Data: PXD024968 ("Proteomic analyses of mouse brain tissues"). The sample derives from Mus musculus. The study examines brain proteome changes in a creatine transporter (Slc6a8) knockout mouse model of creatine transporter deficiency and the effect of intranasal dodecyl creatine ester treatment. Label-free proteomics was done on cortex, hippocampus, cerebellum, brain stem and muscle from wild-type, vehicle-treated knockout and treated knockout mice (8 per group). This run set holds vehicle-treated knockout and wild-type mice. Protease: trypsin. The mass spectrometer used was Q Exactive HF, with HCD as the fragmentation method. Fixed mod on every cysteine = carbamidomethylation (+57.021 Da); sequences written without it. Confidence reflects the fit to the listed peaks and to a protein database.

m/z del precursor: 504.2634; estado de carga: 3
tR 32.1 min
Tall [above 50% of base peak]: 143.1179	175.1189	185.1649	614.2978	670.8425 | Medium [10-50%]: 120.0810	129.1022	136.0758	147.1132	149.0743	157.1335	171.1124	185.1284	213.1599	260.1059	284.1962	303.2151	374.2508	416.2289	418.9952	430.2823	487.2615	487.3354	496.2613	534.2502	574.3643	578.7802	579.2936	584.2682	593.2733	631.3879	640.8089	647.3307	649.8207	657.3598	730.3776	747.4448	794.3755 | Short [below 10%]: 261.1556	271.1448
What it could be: {"GILAADESTGSIAKR with a sodium ion in place of a proton (+21.982 Da) (unlocalised)": 0.90}
Fragment assignments: 143.1179 -> a2 | 157.1335 -> LA-CO internal | 171.1124 -> b2 | 175.1189 -> y1 | 185.1284 -> LA internal | 284.1962 -> b3 | 303.2151 -> y2 | 374.2508 -> y3 | 487.3354 -> y4 | 574.3643 -> y5 | 578.7802 -> y11 2+ | 614.2978 -> y12 2+ | 631.3879 -> y6 | 670.8425 -> y13 2+